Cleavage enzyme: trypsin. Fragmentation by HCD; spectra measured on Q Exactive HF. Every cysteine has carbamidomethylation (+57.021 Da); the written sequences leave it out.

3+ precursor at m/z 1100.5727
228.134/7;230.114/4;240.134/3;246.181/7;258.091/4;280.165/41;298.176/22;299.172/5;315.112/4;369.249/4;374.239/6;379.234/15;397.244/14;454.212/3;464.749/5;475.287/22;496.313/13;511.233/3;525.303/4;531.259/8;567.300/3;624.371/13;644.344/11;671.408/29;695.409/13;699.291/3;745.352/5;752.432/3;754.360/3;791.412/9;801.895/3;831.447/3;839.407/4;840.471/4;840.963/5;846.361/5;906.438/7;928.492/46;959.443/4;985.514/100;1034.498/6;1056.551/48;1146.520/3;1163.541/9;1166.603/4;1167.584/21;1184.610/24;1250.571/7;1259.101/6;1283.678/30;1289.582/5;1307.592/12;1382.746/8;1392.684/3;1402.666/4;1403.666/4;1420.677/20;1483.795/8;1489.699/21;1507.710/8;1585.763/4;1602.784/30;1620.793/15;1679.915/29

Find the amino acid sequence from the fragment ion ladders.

The precursor has m/z 1100.5727 and charge 3+, which gives a neutral mass of 3298.696 Da.

From a start of water plus a proton (19.018), the y ions read from the C-terminal end:
y2 246.181: +227.163 = a mass that would fit K + V
y3 374.239: +128.058 = Q
y4 475.287: +101.048 = T
y6 671.408: +196.121 = a mass that would fit P + V
y7 831.447: +160.039 = C(+57.02)
y8 928.492: +97.045 = P
y9 985.514: +57.022 = G
y10 1056.551: +71.037 = A
y11 1184.610: +128.059 = Q
y12 1283.678: +99.068 = V
y13 1382.746: +99.068 = V
y14 1483.795: +101.049 = T
y16 1679.915: +196.120 = a mass that would fit P + V
Taking the last y ion from MH+ leaves 1619.79 = an unread stretch

We read the b series from the N-terminus, starting from a proton (1.007):
b ion 531.259: +530.252 = an unread stretch
b ion 644.344: +113.085 = L/I
b ion 791.412: +147.068 = F
b ion 906.438: +115.026 = D
b ion 1034.498: +128.060 = Q
b ion 1163.541: +129.043 = E
b ion 1250.571: +87.030 = S
b ion 1307.592: +57.021 = G
b ion 1420.677: +113.085 = L/I
b ion 1507.710: +87.033 = S
b ion 1620.793: +113.083 = L/I

What the steps support is [530.252 Da]LFDQESGLSL[196.120 Da]TVVQAGPC[196.121 Da]TQ[227.163 Da]; they leave the rest open. L stands for leucine or isoleucine, which have the same mass.

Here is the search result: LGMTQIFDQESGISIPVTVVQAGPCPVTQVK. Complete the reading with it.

LGMTQ accounts for the 530.252 gap (calc. 530.252).
PV accounts for the 196.120 gap (calc. 196.121).
PV accounts for the 196.121 gap (calc. 196.121).
VK accounts for the 227.163 gap (calc. 227.163).
Its calculated mass is 3298.694 Da, and the precursor gives 3298.696.

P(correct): 99%
What each peak is: internal VQ 228.134, internal TQ 230.114, y2 246.181, internal PC 258.091, internal SIP-H2O 280.165, internal SIP 298.176, internal VQA 299.172, internal GPC 315.112, y3 374.239, internal SIPV 397.244, internal PCPV 454.212, y8++ 464.749, y4 475.287, internal PVTVV 496.313, internal PVTQV 525.303, b5 531.259, internal PVTVVQ 624.371, b6 644.344, y6 671.408, b7 791.412, y7 831.447, b8 906.438, y8 928.492, y9 985.514, b9 1034.498, y10 1056.551, b10-NH3 1146.520, b10 1163.541, y11-H2O 1166.603, y11-NH3 1167.584, y11 1184.610, b11 1250.571, y12 1283.678, b12-H2O 1289.582, b12 1307.592, y13 1382.746, a13 1392.684, b13-H2O 1402.666, b13-H2O isotope 1403.666, b13 1420.677, y14 1483.795, b14-H2O 1489.699, b14 1507.710, b15-H2O 1602.784, b15 1620.793, y16 1679.915